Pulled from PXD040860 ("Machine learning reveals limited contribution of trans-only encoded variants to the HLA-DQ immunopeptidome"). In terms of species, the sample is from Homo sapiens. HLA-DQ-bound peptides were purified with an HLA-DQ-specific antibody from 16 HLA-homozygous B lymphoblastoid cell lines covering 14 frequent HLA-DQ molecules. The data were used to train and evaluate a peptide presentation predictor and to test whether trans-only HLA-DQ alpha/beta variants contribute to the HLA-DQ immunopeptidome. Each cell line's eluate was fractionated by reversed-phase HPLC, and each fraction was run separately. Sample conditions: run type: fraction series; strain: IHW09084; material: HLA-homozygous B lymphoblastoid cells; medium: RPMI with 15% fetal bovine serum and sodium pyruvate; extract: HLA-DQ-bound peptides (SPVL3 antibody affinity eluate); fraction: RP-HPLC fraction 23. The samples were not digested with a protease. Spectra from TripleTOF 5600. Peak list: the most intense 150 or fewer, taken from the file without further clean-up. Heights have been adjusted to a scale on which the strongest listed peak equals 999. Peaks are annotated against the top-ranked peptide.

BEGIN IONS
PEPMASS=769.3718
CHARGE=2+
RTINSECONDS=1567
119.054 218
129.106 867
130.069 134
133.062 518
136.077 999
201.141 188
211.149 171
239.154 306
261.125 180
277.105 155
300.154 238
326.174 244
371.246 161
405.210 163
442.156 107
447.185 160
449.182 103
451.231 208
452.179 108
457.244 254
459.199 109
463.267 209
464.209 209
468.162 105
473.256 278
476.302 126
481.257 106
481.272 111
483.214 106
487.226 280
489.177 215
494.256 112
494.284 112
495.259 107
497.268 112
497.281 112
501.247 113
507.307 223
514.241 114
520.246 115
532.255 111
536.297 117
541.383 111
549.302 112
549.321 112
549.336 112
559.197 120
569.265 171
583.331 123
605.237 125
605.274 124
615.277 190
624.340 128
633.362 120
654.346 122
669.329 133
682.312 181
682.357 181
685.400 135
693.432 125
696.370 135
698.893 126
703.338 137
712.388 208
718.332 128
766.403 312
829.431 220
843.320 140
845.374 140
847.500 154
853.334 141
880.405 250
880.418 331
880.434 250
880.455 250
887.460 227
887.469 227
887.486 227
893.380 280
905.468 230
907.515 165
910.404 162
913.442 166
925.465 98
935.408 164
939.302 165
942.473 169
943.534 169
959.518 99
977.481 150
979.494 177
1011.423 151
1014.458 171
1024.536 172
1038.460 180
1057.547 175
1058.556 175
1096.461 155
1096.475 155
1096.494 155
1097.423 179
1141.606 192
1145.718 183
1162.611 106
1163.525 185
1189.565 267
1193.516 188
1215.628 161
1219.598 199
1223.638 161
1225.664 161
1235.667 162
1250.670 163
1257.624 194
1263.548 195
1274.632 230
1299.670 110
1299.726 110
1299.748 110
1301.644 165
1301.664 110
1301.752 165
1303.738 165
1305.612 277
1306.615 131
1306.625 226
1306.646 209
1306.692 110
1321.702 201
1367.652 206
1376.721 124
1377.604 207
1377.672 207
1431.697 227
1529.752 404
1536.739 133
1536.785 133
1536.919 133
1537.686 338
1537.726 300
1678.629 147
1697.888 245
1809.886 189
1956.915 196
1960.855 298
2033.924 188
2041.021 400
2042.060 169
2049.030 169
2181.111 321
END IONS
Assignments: y1 +N 133.062, y6 685.400, y8 +GY 905.468, b3 +GEI 300.154, b4 +M[Oxidation] 447.185, b7 +WGY 853.334, b9 +KD 1096.475, b10 +P 1193.516, b12++ +LV 703.338, y8-H2O 887.460, b5-CH4SO 569.265, p 1537.726, immonium Y 136.077
Peptide call: GEIM[Oxidation]WGYKDPLVN
Confidence: probable
Modified residues: oxidation on M4
Molecular formula: C70H104N16O21S
Precursor mass error: +0.5 ppm
Share of listed intensity explained: 13%
Bonds covered: 7 of 12
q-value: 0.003
Taxon: Homo sapiens
Observed mass: 1536.729 Da